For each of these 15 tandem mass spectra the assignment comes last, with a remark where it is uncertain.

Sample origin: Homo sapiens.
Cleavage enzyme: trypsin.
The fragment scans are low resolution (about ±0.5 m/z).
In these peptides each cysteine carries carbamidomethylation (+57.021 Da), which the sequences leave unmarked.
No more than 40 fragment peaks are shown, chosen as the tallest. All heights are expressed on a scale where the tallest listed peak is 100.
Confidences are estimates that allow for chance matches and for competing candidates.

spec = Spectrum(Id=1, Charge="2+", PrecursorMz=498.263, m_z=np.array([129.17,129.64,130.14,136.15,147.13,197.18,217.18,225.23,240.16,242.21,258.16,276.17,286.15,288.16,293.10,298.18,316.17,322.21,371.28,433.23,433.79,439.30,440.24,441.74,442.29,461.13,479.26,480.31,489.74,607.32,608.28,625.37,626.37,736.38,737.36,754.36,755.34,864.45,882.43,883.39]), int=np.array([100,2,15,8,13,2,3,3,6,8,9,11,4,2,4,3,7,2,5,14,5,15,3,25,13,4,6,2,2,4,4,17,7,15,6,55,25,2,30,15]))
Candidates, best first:
1. IKEWYEK (prob. 0.98)
Modifications: none | Formula: C48H70N10O13 | Cleavages seen: 6 of 6 | Protein: Keratin, type I cytoskeletal 10 (KRT10, P13645) | Taxon: Homo sapiens | Measured neutral mass: 994.511 Da | Order not fixed by the main ion series: none
Annotated peaks:
147.13 y1+
276.17 y2+
439.30 y3+
625.37 y4+
754.36 y5+
882.43 y6+
441.74 y6++
242.21 b2+
371.28 b3+
129.17 y1-H2O+
258.16 y2-H2O+
607.32 y4-H2O+
608.28 y4-NH3+
736.38 y5-H2O+
864.45 y6-H2O+
225.23 b2-NH3+
136.15 imm. Y
440.24 y3+ isotope
626.37 y4+ isotope
755.34 y5+ isotope
883.39 y6+ isotope

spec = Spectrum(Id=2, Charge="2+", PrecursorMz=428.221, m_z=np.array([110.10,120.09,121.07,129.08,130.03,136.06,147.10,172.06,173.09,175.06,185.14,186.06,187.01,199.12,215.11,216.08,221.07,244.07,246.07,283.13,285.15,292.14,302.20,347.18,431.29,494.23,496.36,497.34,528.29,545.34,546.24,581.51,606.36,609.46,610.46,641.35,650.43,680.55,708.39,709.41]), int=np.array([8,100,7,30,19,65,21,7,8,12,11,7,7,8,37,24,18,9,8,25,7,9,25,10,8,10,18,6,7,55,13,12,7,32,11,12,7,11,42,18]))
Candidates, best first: unknown
Measured neutral mass: 854.427 Da

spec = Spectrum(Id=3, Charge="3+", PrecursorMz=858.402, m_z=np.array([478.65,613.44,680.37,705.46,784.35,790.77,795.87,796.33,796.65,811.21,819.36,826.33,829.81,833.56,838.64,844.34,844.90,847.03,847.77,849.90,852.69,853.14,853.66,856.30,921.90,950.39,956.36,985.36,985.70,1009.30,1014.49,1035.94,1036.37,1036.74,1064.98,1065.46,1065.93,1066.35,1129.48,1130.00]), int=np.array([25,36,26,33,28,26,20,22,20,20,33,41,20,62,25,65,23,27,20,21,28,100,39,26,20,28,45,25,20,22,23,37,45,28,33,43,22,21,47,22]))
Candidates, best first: no confident match
Measured neutral mass: 2572.184 Da

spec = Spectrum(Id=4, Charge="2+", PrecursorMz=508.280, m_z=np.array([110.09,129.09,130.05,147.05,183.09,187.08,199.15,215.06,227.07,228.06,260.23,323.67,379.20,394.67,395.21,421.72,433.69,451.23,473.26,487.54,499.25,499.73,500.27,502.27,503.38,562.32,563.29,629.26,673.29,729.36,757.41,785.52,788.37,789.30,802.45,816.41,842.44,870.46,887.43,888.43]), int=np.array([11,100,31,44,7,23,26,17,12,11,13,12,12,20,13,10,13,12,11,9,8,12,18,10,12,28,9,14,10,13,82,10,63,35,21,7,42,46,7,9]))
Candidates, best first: none found
Measured neutral mass: 1014.545 Da

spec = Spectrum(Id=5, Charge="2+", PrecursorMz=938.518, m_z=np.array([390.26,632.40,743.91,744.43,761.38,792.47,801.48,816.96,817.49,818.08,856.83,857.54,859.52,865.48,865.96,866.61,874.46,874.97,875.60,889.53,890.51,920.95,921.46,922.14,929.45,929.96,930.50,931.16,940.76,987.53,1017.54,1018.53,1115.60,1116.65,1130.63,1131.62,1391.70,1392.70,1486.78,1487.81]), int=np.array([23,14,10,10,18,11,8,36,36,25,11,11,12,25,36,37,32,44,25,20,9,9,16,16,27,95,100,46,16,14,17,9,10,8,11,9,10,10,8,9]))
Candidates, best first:
1. LCVLLM[+15.9949]GAAWVLCLLK (prob. 0.70)
2. M[+15.9949]GILEKISEIEKEIAR at M+1 (prob. 0.05)
Measured neutral mass: 1875.021 Da
Annotated peaks for the leading candidate:
1130.63 y10+
874.46 b8+
1486.78 y13-NH3+
929.45 prec-H2O++
930.50 prec-NH3++
1487.81 y13-NH3+ isotope

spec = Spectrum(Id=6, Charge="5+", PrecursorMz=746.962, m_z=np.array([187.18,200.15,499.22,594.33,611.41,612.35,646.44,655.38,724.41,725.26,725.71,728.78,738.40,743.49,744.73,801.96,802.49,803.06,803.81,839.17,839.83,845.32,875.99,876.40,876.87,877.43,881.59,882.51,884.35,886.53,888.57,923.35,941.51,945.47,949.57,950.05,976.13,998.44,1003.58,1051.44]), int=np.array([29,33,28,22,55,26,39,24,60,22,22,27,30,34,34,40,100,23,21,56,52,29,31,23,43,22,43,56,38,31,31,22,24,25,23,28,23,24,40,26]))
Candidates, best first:
1. FHVNLLCGEEQGSDAALHFNPRLDTSEVVFNSK (prob. 0.90)
Modifications: only the fixed ones | Formula: C163H248N46O53S | Cleavages seen: 8 of 32 | Protein: Galectin-7 (LGALS7, P47929) | Taxon: Homo sapiens | Measured neutral mass: 3729.774 Da | Order not fixed by the main ion series: F1-L5, E9-Q11, G12-L17, H18-F19, N20-V28, V29-K33
Annotated peaks:
594.33 y5+
803.81 y14++
945.47 y16++
802.49 y22+++
950.05 y26+++
611.41 b5+
724.41 b6+
884.35 b7+
941.51 b8+
923.35 b8-H2O+
743.49 prec-H2O^5
612.35 b5+ isotope
725.26 b6+ isotope

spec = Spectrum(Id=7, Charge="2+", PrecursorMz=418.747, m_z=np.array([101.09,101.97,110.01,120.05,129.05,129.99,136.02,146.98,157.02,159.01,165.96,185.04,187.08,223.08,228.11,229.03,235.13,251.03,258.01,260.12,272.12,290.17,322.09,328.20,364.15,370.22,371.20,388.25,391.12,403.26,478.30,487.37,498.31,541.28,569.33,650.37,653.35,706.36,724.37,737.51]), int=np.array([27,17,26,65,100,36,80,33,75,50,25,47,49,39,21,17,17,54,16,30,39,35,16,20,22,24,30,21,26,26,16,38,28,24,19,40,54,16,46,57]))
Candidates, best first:
1. VSYVQLK (prob. 0.95)
Modifications: none | Formula: C39H65N9O11 | Cleavages seen: 6 of 6 | Protein: Desmoplakin (DSP, P15924) | Taxon: Homo sapiens | Measured neutral mass: 835.479 Da | Order not fixed by the main ion series: none
Annotated peaks:
146.98 y1+
260.12 y2+
388.25 y3+
487.37 y4+
650.37 y5+
737.51 y6+
187.08 b2+
129.05 y1-H2O+
370.22 y3-H2O+
371.20 y3-NH3+
159.01 a2+
322.09 a3+
136.02 imm. Y

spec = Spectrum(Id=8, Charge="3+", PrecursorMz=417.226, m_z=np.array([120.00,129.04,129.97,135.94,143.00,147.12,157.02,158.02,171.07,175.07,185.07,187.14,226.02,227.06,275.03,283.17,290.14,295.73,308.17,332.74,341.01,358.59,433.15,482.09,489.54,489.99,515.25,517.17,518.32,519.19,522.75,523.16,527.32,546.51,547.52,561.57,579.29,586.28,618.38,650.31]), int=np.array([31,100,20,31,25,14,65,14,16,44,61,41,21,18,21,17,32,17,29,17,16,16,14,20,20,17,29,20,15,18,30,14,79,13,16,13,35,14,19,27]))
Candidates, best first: unidentified
Measured neutral mass: 1248.656 Da

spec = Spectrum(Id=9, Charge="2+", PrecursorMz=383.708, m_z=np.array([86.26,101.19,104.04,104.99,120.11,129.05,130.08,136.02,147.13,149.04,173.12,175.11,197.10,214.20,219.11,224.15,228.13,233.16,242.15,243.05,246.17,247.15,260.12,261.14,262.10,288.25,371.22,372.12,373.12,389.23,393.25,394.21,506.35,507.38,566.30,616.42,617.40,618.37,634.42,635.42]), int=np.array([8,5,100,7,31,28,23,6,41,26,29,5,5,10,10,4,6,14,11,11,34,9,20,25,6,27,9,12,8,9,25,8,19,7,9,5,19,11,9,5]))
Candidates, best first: no confident match
Measured neutral mass: 765.401 Da

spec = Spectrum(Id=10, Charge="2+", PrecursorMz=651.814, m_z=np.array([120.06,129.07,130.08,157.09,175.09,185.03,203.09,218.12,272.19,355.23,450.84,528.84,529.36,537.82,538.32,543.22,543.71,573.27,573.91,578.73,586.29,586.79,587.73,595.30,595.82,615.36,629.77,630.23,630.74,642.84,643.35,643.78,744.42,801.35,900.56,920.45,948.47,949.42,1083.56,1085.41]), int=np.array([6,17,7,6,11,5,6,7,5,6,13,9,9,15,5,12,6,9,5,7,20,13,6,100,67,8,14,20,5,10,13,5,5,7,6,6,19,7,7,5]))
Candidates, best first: no confident match
Measured neutral mass: 1301.613 Da

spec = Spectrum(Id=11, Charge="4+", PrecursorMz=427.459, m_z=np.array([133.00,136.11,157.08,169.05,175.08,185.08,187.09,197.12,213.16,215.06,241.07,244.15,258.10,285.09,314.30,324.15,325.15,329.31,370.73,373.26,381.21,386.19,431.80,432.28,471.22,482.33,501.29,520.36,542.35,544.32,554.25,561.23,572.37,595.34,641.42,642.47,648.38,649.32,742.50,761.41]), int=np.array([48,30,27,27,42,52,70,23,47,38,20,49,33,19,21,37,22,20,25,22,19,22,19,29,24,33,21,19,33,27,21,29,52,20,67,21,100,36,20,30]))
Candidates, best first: unassigned
Measured neutral mass: 1705.807 Da

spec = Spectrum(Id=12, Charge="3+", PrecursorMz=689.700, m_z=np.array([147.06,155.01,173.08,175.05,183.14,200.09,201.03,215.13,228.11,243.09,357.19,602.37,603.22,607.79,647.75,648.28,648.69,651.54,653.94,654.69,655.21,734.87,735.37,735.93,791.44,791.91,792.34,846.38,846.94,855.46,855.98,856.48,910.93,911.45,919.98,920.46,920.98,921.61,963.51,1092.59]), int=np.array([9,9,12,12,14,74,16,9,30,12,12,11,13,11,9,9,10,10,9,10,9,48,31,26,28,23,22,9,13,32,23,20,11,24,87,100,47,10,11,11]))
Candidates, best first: none found
Measured neutral mass: 2066.078 Da

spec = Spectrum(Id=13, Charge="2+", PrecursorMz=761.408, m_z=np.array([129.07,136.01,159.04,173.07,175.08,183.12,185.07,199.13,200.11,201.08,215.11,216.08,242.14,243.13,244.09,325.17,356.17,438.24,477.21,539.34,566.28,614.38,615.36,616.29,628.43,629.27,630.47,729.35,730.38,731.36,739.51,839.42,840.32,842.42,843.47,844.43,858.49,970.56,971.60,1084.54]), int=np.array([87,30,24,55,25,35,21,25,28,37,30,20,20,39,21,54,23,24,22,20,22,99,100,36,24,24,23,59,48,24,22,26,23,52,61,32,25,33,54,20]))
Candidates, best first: none found
Measured neutral mass: 1520.801 Da

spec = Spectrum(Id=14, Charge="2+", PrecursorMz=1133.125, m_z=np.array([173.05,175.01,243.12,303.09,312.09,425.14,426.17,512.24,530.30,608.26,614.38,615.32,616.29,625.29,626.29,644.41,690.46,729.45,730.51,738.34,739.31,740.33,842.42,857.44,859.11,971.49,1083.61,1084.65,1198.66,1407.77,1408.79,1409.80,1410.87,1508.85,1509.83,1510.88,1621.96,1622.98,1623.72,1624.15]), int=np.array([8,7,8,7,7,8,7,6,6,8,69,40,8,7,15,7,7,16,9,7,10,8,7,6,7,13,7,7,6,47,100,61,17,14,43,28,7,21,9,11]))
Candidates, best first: unidentified
Measured neutral mass: 2264.235 Da

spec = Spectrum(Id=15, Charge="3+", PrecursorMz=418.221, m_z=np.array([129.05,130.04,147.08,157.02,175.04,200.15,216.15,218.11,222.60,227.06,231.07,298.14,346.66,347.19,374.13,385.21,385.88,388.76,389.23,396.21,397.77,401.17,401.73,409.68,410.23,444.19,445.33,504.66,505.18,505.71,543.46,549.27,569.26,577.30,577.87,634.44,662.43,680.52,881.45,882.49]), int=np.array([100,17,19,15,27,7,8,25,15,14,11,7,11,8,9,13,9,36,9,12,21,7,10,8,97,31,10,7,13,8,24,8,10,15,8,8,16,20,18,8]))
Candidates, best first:
1. RESASSSSSVKK (prob. 0.40)
2. SFRWQSLEAK at M+1 (prob. 0.15)
Measured neutral mass: 1251.641 Da
Annotated peaks for the leading candidate:
147.08 y1+
374.13 y3+
231.07 y4++
549.27 y11++
444.19 b4+
222.60 b4++
129.05 a1+ or y1-H2O+
445.33 b4+ isotope